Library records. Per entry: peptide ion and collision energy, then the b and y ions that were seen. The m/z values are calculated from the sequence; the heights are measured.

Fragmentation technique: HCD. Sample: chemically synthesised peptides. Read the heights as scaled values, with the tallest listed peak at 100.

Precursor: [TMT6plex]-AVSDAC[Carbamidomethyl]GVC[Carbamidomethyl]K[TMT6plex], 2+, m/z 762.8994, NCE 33
picco 301.207 int. 68 b1
picco 376.276 int. 39 y1
picco 400.276 int. 50 b2
picco 487.308 int. 10 b3
picco 536.306 int. 45 y2
picco 563.265 int. 7 y8^2+
picco 602.335 int. 100 b4
picco 635.375 int. 8 y3
picco 673.372 int. 18 b5
picco 692.396 int. 26 y4
picco 833.402 int. 20 b6
picco 852.427 int. 20 y5
picco 890.424 int. 16 b7
picco 923.464 int. 72 y6
picco 989.492 int. 22 b8
picco 1038.491 int. 16 y7
picco 1125.523 int. 33 y8
picco 1224.591 int. 19 y9

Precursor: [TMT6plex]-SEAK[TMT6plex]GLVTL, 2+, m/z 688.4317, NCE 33
picco 233.150 int. 6 y2
picco 317.202 int. 5 b1
picco 437.774 int. 10 b4^2+
picco 446.245 int. 8 b2
picco 466.284 int. 7 b5^2+
picco 517.282 int. 3 b3
picco 522.826 int. 61 b6^2+
picco 572.361 int. 100 b7^2+
picco 622.884 int. 44 b8^2+
picco 859.581 int. 1 y6
picco 930.619 int. 3 y7
picco 1044.645 int. 1 b6
picco 1059.661 int. 1 y8

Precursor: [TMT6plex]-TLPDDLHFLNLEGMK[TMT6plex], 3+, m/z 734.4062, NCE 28
picco 331.218 int. 2 b1
picco 376.276 int. 17 y1
picco 444.302 int. 5 b2
picco 507.316 int. 8 y2
picco 511.279 int. 100 b7^2+
picco 564.338 int. 45 y3
picco 584.814 int. 81 b8^2+
picco 590.833 int. 3 y8^2+
picco 641.356 int. 48 b9^2+
picco 656.382 int. 5 b4
picco 659.363 int. 11 y9^2+
picco 693.380 int. 37 y4
picco 698.377 int. 50 b10^2+
picco 715.905 int. 27 y10^2+
picco 754.919 int. 34 b11^2+
picco 771.409 int. 26 b5
picco 773.418 int. 4 y11^2+
picco 806.464 int. 13 y5
picco 819.440 int. 24 b12^2+
picco 847.951 int. 6 b13^2+
picco 879.458 int. 1 y13^2+
picco 884.493 int. 14 b6
picco 913.471 int. 3 b14^2+
picco 920.507 int. 19 y6
picco 1021.552 int. 3 b7
picco 1033.591 int. 12 y7
picco 1180.660 int. 7 y8

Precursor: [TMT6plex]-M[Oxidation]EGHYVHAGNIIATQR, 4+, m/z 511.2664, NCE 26
picco 175.119 int. 3 y1
picco 238.135 int. 2 y4^2+
picco 294.677 int. 4 y5^2+
picco 303.178 int. 3 y2
picco 350.668 int. 3 b4^2+
picco 367.178 int. 3 b7^3+
picco 390.857 int. 2 b8^3+
picco 404.225 int. 19 y3
picco 409.864 int. 7 b9^3+
picco 432.200 int. 2 b5^2+
picco 447.878 int. 48 b10^3+
picco 475.262 int. 100 y4
picco 481.734 int. 2 b6^2+
picco 485.573 int. 28 b11^3+
picco 506.248 int. 3 b2
picco 512.939 int. 1 y14^3+
picco 523.268 int. 3 b12^3+
picco 546.947 int. 1 b13^3+
picco 550.263 int. 9 b7^2+
picco 585.782 int. 5 b8^2+
picco 588.346 int. 45 y5
picco 614.293 int. 5 b9^2+
picco 671.314 int. 65 b10^2+
picco 700.329 int. 1 b4
picco 701.430 int. 4 y6
picco 727.856 int. 51 b11^2+
picco 784.398 int. 3 b12^2+
picco 815.473 int. 2 y7
picco 872.495 int. 2 y8
picco 962.460 int. 3 b6

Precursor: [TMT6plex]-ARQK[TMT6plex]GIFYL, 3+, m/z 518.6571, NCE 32
picco 132.102 int. 55 y1
picco 229.158 int. 25 b2^2+
picco 293.187 int. 9 b3^2+
picco 295.165 int. 100 y2
picco 301.207 int. 5 b1
picco 442.234 int. 5 y3
picco 457.308 int. 5 b2
picco 471.816 int. 7 b4^2+
picco 500.327 int. 16 b5^2+
picco 556.869 int. 45 b6^2+
picco 627.382 int. 7 y8^2+
picco 630.403 int. 91 b7^2+
picco 711.935 int. 30 b8^2+
picco 969.597 int. 2 y6

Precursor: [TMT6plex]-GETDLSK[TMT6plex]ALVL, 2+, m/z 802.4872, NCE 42
picco 231.170 int. 8 y2
picco 287.192 int. 17 b1
picco 416.234 int. 27 b2
picco 517.282 int. 10 b3
picco 595.345 int. 67 b7^2+
picco 630.864 int. 88 b8^2+
picco 632.309 int. 100 b4
picco 687.406 int. 47 b9^2+
picco 736.940 int. 13 b10^2+
picco 745.393 int. 21 b5
picco 772.549 int. 6 y5
picco 832.425 int. 19 b6
picco 859.581 int. 7 y6
picco 972.665 int. 6 y7
picco 1189.683 int. 5 b7

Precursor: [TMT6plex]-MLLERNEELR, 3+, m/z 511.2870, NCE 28
picco 175.119 int. 16 y1
picco 288.203 int. 63 y2
picco 361.211 int. 3 b1
picco 408.720 int. 16 y6^2+
picco 417.246 int. 6 y3
picco 436.765 int. 7 b5^2+
picco 474.295 int. 9 b2
picco 493.786 int. 4 b6^2+
picco 546.288 int. 2 y4
picco 558.308 int. 14 b7^2+
picco 586.325 int. 2 y9^2+
picco 587.379 int. 8 b3
picco 622.829 int. 100 b8^2+
picco 660.331 int. 5 y5
picco 679.371 int. 15 b9^2+
picco 716.421 int. 6 b4

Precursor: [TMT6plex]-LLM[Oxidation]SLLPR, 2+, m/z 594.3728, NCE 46
picco 175.119 int. 61 y1
picco 272.172 int. 65 y2
picco 343.254 int. 100 b1
picco 385.256 int. 14 y3
picco 456.338 int. 63 b2
picco 498.340 int. 35 y4
picco 603.374 int. 16 b3
picco 690.406 int. 20 b4
picco 803.490 int. 5 b5

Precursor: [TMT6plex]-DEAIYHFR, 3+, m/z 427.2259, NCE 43
picco 175.119 int. 33 y1
picco 230.127 int. 13 y3^2+
picco 322.187 int. 26 y2
picco 345.197 int. 49 b1
picco 459.246 int. 22 y3
picco 474.240 int. 100 b2
picco 545.277 int. 49 b3
picco 622.310 int. 16 y4
picco 658.361 int. 5 b4
picco 735.394 int. 2 y5